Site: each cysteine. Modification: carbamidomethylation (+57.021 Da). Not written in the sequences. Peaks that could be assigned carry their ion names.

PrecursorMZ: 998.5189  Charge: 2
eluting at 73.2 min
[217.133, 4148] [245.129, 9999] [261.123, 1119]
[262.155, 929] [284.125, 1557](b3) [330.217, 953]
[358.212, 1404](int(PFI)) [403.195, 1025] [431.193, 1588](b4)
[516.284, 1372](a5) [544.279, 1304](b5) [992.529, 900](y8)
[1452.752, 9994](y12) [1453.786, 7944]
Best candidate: GEPFIPYTVEDVEFIIK
Match confidence: very likely, 90%
Mods: none
Precursor mass error: -0.4 ppm
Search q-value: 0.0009
Neutral mass: 1995.023 Da

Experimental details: Digest: trypsin. Spectra were recorded on Q Exactive Plus using HCD fragmentation.